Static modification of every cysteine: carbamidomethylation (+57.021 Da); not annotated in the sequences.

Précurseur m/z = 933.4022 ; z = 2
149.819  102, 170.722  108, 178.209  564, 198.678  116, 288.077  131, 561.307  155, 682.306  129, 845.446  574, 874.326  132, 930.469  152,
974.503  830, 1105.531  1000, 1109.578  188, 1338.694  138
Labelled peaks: 561.307 = y5, 845.446 = y8, 974.503 = y9, 1105.531 = y10
Peptide call: TEDDNWMEGQVEGTVR (0.90)
PTMs: none; Molecular formula: C76H116N22O31S; Precursor mass error: +0.0 ppm; Protein: ArfGAP with SH3 domain, ANK repeat and PH domain-containing protein isoform X1 (LOC113496317, A0A7E5VSN5); Residues: 971-986; Protein's organism: Trichoplusia ni; Neutral mass: 1864.790 Da; Stretches of unproven order: T1-W6, G9-V11, E12-R16

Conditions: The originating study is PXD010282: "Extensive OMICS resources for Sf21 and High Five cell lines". Organisms in this study: Spodoptera frugiperda and Trichoplusia ni. The sample: strain: High Five; material: cells; extract: tryptic peptides, high pH reversed-phase prefractionated; method: MaxQuant Andromeda peak list, HCD FTMS. Protease used: trypsin. Fragment peaks have been charge-reduced to 1+ wherever their charge could be determined.